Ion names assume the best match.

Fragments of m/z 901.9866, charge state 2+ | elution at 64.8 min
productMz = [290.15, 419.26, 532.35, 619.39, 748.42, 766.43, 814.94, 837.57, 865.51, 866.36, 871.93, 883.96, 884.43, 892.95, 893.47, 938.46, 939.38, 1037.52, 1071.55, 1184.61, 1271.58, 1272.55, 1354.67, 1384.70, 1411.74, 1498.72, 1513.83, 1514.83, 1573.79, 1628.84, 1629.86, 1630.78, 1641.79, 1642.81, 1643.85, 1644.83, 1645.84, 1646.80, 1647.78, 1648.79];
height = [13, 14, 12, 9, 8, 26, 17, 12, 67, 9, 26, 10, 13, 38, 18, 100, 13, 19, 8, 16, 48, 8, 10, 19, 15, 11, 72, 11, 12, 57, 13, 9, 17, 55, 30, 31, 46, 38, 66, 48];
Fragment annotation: 290.15 (y2 +DR), 837.57 (y4 +K[+304.2071]D), 1071.55 (y6 +SF), 1354.67 (y8 +PW), 1411.74 (y9 +G), 1513.83 (b8), 1628.84 (b9 +D), 814.94 (b9(2+)), 892.95 (precursor-H2O(2+)), 1514.83 (b8 iso1), 1629.86 (b9 iso1)
Best hit: [+304.2071]-SGPWSFK[+304.2071]DDR
Match confidence: near certain
Alternatives: none
Mass error: -1.2 ppm
Share of listed intensity explained: 25%
Source protein: Desferrioxamine E transporter (KY5_2920, A0A291Q8Q3)
Taxon: Streptomyces formicae

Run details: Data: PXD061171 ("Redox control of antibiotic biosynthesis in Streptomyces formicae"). The sample material stems from Streptomyces formicae. Sample details: material: whole-cell biomass; medium: SFM agar; time: 5 days growth. Digestion was done with trypsin. Fragmentation by CID; spectra measured on Orbitrap Eclipse. MS2 resolution: low (0.5 m/z tolerance).